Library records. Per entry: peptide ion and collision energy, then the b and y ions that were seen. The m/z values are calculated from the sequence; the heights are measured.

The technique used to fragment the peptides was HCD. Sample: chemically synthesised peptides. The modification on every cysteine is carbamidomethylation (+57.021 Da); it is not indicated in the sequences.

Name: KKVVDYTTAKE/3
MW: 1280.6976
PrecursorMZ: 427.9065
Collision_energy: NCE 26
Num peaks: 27
129.102 509 b2++
148.060 190 y1
224.624 100 y4++
228.171 30 b4++
257.197 20 b2
275.148 170 y5++
276.155 260 y2
285.684 180 b5++
347.193 300 y3
356.266 40 b3
356.679 80 y6++
367.216 160 b6++
417.740 120 b7++
448.240 999 y4
455.334 80 b4
468.263 20 b8++
503.782 20 b9++
513.261 60 y9++
549.288 699 y5
567.830 40 b10++
570.361 200 b5
577.309 60 y10++
712.351 150 y6
733.424 150 b6
827.378 40 y7
834.472 30 b7
1006.557 40 b9

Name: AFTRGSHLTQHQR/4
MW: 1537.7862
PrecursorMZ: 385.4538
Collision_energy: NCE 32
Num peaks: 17
175.119 380 y1
219.113 70 b2
220.622 110 y3++
303.178 460 y2
335.175 200 y5++
379.191 110 b7++
391.717 120 y6++
440.236 529 y3
440.901 340 y11+++
460.246 60 y7++
489.924 350 y12+++
550.286 110 b10++
568.295 509 y4
620.315 60 b6
669.343 999 y5
757.374 100 b7
782.427 240 y6

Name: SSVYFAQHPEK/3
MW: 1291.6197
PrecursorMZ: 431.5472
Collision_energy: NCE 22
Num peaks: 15
147.113 40 y1
175.071 270 b2
187.108 30 y3++
274.140 40 b3
355.185 60 y6++
373.208 160 y3
428.719 390 y7++
437.203 10 b4
510.251 999 y8++
559.785 500 y9++
603.301 140 y10++
638.326 80 y5
709.363 320 y6
856.431 270 y7
1019.495 60 y8

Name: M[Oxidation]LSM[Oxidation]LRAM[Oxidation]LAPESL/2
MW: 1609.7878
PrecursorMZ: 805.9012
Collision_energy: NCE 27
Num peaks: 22
132.102 20 y1
219.134 100 y2
261.127 70 b2
348.177 20 y3
445.229 999 y4
491.730 130 b8++
516.266 140 y5
548.272 170 b9++
583.790 190 b10++
632.317 30 b11++
696.838 30 b12++
740.354 20 b13++
764.379 20 b6
835.416 30 b7
982.452 40 b8
1003.524 40 y9
1095.536 110 b9
1116.608 10 y10
1166.573 859 b10
1263.644 10 y11
1350.676 40 y12
1392.668 30 b12

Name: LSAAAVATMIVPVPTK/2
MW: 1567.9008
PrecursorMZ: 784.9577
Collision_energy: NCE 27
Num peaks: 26
147.113 40 y1
201.123 60 b2
248.160 20 y2
272.160 140 b3
343.198 150 b4
345.213 649 y3
414.235 270 b5
444.282 20 y4
513.303 200 b6
541.334 669 y5
584.340 90 b7
640.403 300 y6
649.381 20 y13++
685.388 40 b8
753.487 290 y7
816.428 90 b9
884.527 280 y8
929.512 100 b10
985.575 609 y9
1028.581 60 b11
1056.612 999 y10
1155.681 500 y11
1224.702 20 b13
1226.718 260 y12
1297.755 90 y13
1368.792 40 y14

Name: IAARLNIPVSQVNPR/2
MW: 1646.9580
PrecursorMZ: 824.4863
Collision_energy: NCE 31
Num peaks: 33
175.119 90 y1
185.128 80 b2
256.166 10 b3
272.172 300 y2
376.742 20 b7++
386.215 70 y3
412.267 230 b4
425.269 50 b8++
474.803 40 b9++
485.283 50 y4
518.319 30 b10++
525.351 40 b5
582.348 40 b11++
613.342 40 y5
631.883 40 b12++
639.394 90 b6
688.904 40 b13++
696.907 60 y12++
700.374 90 y6
732.426 60 y13++
752.478 360 b7
767.944 30 y14++
799.442 40 y7
896.495 999 y8
948.599 130 b9
1009.579 120 y9
1035.631 50 b10
1123.622 200 y10
1163.690 100 b11
1236.706 240 y11
1262.758 100 b12
1376.801 300 b13
1473.854 30 b14

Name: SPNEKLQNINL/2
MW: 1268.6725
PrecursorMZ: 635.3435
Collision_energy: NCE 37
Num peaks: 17
132.102 208 y1
185.092 572 b2
246.145 895 y2
299.135 187 b3
359.229 42 y3
399.211 114 b7++
428.178 916 b4
456.233 239 b8++
512.775 94 b9++
556.273 489 b5
669.357 677 b6
797.415 624 b7
842.509 73 y7
911.458 999 b8
1024.542 177 b9
1085.595 31 y9
1138.585 31 b10

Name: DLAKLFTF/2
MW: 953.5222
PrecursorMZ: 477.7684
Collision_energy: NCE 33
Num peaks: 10
166.086 999 y1
229.118 410 b2
267.134 330 y2
300.155 90 b3
428.250 100 b4
541.334 160 b5
655.381 170 y5
688.403 150 b6
726.419 460 y6
789.451 90 b7

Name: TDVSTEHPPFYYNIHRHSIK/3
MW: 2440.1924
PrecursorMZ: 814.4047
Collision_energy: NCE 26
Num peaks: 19
147.113 59 y1
217.082 129 b2
316.150 82 b3
403.182 24 b4
633.273 35 b6
640.389 24 y5
770.332 306 b7
777.448 71 y6
787.915 47 y12++
836.441 999 y13++
904.971 447 y14++
969.492 129 y15++
979.463 24 b16++
1020.016 153 y16++
1047.993 24 b17++
1063.532 282 y17++
1111.505 24 b10
1113.066 82 y18++
1148.051 35 b19++

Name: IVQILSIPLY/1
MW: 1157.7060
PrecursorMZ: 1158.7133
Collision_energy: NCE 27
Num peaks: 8
213.160 45 b2
341.218 795 b3
392.218 272 y3
454.302 999 b4
505.302 91 y4
567.386 545 b5
654.419 409 b6
767.503 114 b7

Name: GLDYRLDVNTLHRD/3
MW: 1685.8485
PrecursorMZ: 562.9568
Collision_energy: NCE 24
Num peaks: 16
171.113 333 b2
270.648 111 y4++
286.140 111 b3
290.146 111 y2
321.172 222 y5++
378.193 333 y6++
427.205 777 y3
427.728 444 y7++
540.289 444 y4
574.291 222 b10++
641.337 333 y5
701.365 333 y11++
755.379 222 y6
758.879 999 y12++
833.415 333 b7
932.484 111 b8

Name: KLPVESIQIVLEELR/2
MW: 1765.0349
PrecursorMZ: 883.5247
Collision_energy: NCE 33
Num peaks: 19
175.119 265 y1
242.186 181 b2
288.203 156 y2
417.246 169 y3
438.307 48 b4
546.288 169 y4
567.350 72 b5
659.372 373 y5
758.441 674 y6
762.935 867 y13++
819.477 132 y14++
871.525 590 y7
895.525 48 b8
999.583 938 y8
1112.667 277 y9
1199.699 722 y10
1328.742 794 y11
1427.810 229 y12
1524.863 999 y13

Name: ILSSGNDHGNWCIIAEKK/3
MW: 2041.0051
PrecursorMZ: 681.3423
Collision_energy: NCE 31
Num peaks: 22
147.113 450 y1
227.175 689 b2
275.208 490 y2
314.207 50 b3
404.250 150 y3
475.287 509 y4
588.372 220 y5
678.348 240 y11++
687.331 90 b7
701.456 80 y6
735.862 40 y12++
821.394 90 y14++
861.486 90 y7
864.910 170 y15++
881.411 40 b9
908.426 999 y16++
964.968 240 y17++
1047.566 70 y8
1161.609 60 y9
1218.630 140 y10
1341.564 130 b12
1355.689 50 y11

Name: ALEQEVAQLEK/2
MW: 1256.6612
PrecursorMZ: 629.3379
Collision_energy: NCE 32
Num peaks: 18
147.113 230 y1
185.128 999 b2
276.155 220 y2
314.171 180 b3
344.205 20 y6++
389.239 400 y3
442.230 120 b4
472.756 40 y8++
517.298 290 y4
537.277 20 y9++
571.272 90 b5
588.335 889 y5
670.341 50 b6
687.404 509 y6
741.378 10 b7
816.446 519 y7
944.505 330 y8
1073.547 400 y9